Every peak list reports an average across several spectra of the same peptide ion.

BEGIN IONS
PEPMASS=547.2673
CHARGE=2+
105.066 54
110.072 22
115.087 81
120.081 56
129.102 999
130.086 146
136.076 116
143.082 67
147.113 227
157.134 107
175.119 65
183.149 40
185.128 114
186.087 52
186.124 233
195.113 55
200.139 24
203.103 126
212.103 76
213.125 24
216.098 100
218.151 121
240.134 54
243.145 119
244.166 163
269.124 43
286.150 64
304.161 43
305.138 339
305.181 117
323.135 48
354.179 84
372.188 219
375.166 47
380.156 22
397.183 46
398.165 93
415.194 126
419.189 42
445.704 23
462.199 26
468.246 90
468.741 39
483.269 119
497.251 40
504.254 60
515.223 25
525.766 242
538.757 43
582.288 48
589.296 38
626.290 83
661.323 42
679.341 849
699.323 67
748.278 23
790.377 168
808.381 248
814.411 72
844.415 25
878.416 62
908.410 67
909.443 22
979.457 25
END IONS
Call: [+43.0058]-GGKEPNYSAK - 99%
Mods: carbamylation on the N-terminus; Chemical formula: C46H72N14O17; Monoisotopic mass: 1092.5200 Da; Intensity explained: 62%; Backbone bonds with an ion: 9 of 9; Protein match: Phospho-2-dehydro-3-deoxyheptonate aldolase, Phe-sensitive (aroG, P0AB91); Location: 235-244; Protein's organism: Escherichia coli; Residues whose order the peaks leave open: none
Fragment assignments: y_1 = 147.113 | y_2 = 218.151 | y_3 = 305.181 | y_4 = 468.246 | y_5 = 582.288 | y_6 = 679.341 | y_7 = 808.381 | y_8++ = 468.741 | y_9++ = 497.251 | b_3 = 286.150 | b_4 = 415.194 | b_6 = 626.290 | y_1-H2O = 129.102 | y_1-NH3 = 130.086 | y_2-H2O = 200.139 | y_7-H2O = 790.377 | b_3-NH3 = 269.124 | b_4-H2O = 397.183 | b_4-NH3 = 398.165 | b_6-NH3++ = 305.138 | parent-NH3++ = 538.757 | internal GK = 186.124 | internal PN = 212.103 | internal PNY = 375.166 | internal PNYS = 462.199 | immonium Y = 136.076

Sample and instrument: The sample analysed here came from Escherichia coli. Fragment ions were generated by HCD.